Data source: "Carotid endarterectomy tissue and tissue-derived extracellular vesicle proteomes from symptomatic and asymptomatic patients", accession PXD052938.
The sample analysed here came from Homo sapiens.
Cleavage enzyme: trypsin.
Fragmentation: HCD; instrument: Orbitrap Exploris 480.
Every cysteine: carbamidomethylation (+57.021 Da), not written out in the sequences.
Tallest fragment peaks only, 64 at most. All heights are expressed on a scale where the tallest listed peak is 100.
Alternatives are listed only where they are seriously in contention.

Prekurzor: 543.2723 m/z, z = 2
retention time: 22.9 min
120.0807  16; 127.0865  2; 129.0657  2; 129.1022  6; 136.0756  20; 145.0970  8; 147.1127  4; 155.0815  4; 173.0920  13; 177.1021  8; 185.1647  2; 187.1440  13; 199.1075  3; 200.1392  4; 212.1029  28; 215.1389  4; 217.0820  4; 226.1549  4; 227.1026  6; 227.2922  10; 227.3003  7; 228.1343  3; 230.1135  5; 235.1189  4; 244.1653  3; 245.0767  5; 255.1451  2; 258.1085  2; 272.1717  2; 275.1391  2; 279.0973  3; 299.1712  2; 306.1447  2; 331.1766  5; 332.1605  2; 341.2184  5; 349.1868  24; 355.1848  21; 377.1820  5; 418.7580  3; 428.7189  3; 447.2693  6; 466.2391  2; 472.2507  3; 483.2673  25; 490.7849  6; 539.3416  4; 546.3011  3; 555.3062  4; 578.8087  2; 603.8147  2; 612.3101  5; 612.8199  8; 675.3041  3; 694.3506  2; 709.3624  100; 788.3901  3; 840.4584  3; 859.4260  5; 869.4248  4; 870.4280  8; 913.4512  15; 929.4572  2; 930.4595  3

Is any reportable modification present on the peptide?
Modifications to report: none.

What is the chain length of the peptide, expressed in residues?
Number of residues: 10.

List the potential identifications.
1. ATGFPEPNPR (99%)

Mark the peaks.
272.1717 y2, 483.2673 y4, 612.3101 y5, 709.3624 y6, 355.1848 y6++, 428.7189 y7++, 913.4512 y8, 173.0920 b2, 230.1135 b3, 377.1820 b4, 255.1451 y2-NH3, 466.2391 y4-NH3, 155.0815 b2-H2O, 212.1029 b3-H2O, 145.0970 a2, 349.1868 a4, 199.1075 internal-PE-CO, 227.1026 internal-PE, 306.1447 internal-TGF, 120.0807 immonium F

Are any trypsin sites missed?
No missed sites.

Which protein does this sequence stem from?
Integrin alpha-4 (ITGA4, P13612), residues 940 to 949.

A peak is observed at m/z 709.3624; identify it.
The peak at m/z 709.3624 is y6: the last 6 residues (PEPNPR), charge 1+.

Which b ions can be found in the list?
b2, b3 and b4.